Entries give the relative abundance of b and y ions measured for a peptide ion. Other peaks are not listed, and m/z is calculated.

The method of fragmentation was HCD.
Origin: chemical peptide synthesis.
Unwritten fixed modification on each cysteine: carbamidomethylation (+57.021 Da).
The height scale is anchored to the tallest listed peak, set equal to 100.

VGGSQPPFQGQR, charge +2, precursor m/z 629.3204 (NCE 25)
pic 157.097 / 2 [b2]
pic 175.119 / 2 [y1]
pic 214.119 / 3 [b3]
pic 301.151 / 4 [b4]
pic 360.199 / 6 [y3]
pic 415.219 / 32 [y7 2+]
pic 429.209 / 23 [b5]
pic 479.249 / 2 [y8 2+]
pic 488.258 / 3 [y4]
pic 526.262 / 2 [b6]
pic 551.275 / 2 [y10 2+]
pic 579.786 / 3 [y11 2+]
pic 732.379 / 11 [y6]
pic 829.432 / 100 [y7]
pic 898.442 / 2 [b9]
pic 957.490 / 3 [y8]

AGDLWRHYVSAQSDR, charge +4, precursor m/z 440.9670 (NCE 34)
pic 129.066 / 9 [b2]
pic 175.119 / 67 [y1]
pic 189.093 / 4 [y3 2+]
pic 244.093 / 12 [b3]
pic 290.146 / 19 [y2]
pic 332.156 / 2 [y6 2+]
pic 357.177 / 2 [b4]
pic 377.178 / 100 [y3]
pic 418.712 / 34 [b7 2+]
pic 491.241 / 2 [b13 3+]
pic 500.243 / 49 [b8 2+]
pic 505.237 / 16 [y4]
pic 543.256 / 2 [b5]
pic 549.778 / 17 [b9 2+]
pic 576.274 / 5 [y5]
pic 593.294 / 18 [b10 2+]
pic 628.812 / 5 [b11 2+]
pic 663.306 / 10 [y6]
pic 699.357 / 7 [b6]
pic 702.842 / 1 [y11 2+]
pic 762.374 / 2 [y7]
pic 836.416 / 20 [b7]
pic 999.480 / 3 [b8]

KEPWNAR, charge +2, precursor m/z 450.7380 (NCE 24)
pic 175.119 / 1 [y1]
pic 258.145 / 7 [b2]
pic 322.169 / 29 [y5 2+]
pic 360.199 / 3 [y3]
pic 546.278 / 3 [y4]
pic 643.331 / 100 [y5]
pic 772.374 / 19 [y6]

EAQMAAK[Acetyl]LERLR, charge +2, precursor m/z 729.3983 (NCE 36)
pic 175.119 / 100 [y1]
pic 201.087 / 16 [b2]
pic 288.203 / 29 [y2]
pic 329.146 / 87 [b3]
pic 444.304 / 37 [y3]
pic 460.186 / 14 [b4]
pic 565.329 / 30 [y9 2+]
pic 629.358 / 31 [y10 2+]
pic 664.877 / 95 [y11 2+]
pic 856.536 / 12 [y6]
pic 927.573 / 32 [y7]
pic 998.611 / 44 [y8]
pic 1129.651 / 15 [y9]
pic 1170.594 / 32 [b10]

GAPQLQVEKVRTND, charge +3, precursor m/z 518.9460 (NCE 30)
pic 129.066 / 4 [b2]
pic 226.119 / 6 [b3]
pic 366.704 / 1 [y6 2+]
pic 431.225 / 1 [y7 2+]
pic 467.261 / 3 [b5]
pic 476.267 / 100 [b9 2+]
pic 505.237 / 2 [y4]
pic 544.788 / 1 [y9 2+]
pic 601.330 / 11 [y10 2+]
pic 604.305 / 5 [y5]
pic 665.360 / 10 [y11 2+]
pic 713.886 / 28 [y12 2+]
pic 732.400 / 3 [y6]
pic 861.442 / 2 [y7]
pic 960.511 / 1 [y8]
pic 1201.654 / 1 [y10]

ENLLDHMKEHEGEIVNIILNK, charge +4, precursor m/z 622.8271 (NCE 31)
pic 147.113 / 14 [y1]
pic 244.093 / 17 [b2]
pic 244.166 / 7 [y4 2+]
pic 261.156 / 60 [y2]
pic 300.708 / 6 [y5 2+]
pic 357.177 / 6 [b3]
pic 357.729 / 1 [y6 2+]
pic 374.240 / 90 [y3]
pic 487.324 / 100 [y4]
pic 521.568 / 5 [b13 3+]
pic 600.408 / 42 [y5]
pic 624.296 / 2 [b10 2+]
pic 635.340 / 2 [y16 3+]
pic 667.995 / 5 [b17 3+]
pic 688.817 / 1 [b11 2+]
pic 711.377 / 5 [y18 3+]
pic 714.451 / 85 [y6]
pic 717.328 / 8 [b12 2+]
pic 722.347 / 5 [b6]
pic 743.384 / 6 [b19 3+]
pic 749.072 / 5 [y19 3+]
pic 781.849 / 55 [b13 2+]
pic 813.519 / 13 [y7]
pic 838.391 / 77 [b14 2+]
pic 853.387 / 2 [b7]
pic 883.977 / 2 [y15 2+]
pic 887.925 / 29 [b15 2+]
pic 944.947 / 38 [b16 2+]
pic 1001.489 / 8 [b17 2+]

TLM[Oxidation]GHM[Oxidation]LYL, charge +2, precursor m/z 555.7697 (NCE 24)
pic 132.102 / 29 [y1]
pic 215.139 / 36 [b2]
pic 295.165 / 57 [y2]
pic 352.149 / 5 [b6 2+]
pic 362.174 / 3 [b3]
pic 408.249 / 1 [y3]
pic 408.691 / 44 [b7 2+]
pic 448.704 / 10 [y7 2+]
pic 490.222 / 82 [b8 2+]
pic 505.246 / 8 [y8 2+]
pic 555.285 / 21 [y4]
pic 556.255 / 72 [b5]
pic 692.344 / 2 [y5]
pic 703.290 / 12 [b6]
pic 749.365 / 17 [y6]
pic 816.374 / 100 [b7]
pic 896.400 / 65 [y7]
pic 979.438 / 46 [b8]
pic 1009.485 / 2 [y8]